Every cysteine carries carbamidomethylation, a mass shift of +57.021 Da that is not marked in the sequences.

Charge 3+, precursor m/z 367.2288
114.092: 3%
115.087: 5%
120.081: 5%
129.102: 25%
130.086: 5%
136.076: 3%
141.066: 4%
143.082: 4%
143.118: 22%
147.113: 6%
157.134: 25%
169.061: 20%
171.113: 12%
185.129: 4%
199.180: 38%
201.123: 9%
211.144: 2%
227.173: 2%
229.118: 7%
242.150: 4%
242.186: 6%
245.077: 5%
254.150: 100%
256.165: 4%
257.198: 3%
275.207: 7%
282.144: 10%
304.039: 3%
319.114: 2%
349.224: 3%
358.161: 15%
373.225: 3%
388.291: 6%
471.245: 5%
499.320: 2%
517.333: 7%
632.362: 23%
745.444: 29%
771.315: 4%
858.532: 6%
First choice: VAAIIDELKK
Confidence in the match: 99%
Modifications: none | Calculated monoisotopic mass: 1098.6649 Da | Precursor mass error: -0.3 ppm | Protein: Chaperonin GroEL (groEL, A0AAI8QI73) | Residues: 123-132 | Organism: Helicobacter cinaedi | Cleavage: one end was not made by the enzyme
Explained peaks:
147.113: y1
275.207: y2
388.291: y3
517.333: y4
632.362: y5
745.444: y6
373.225: y6++
858.532: y7
171.113: b2
242.150: b3
129.102: y1-H2O
130.086: y1-NH3
257.198: y2-H2O
499.320: y4-H2O
143.118: a2
256.165: int. AAI
358.161: int. IDE
471.245: int. IIDE

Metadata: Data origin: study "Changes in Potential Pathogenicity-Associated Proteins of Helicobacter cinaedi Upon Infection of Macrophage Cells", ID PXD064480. The analysed material came from Helicobacter cinaedi CCUG 18818 = ATCC BAA-847. Sample details: strain: ATCC BAA-847. Cleavage enzyme: trypsin. The instrument was Q Exactive HF.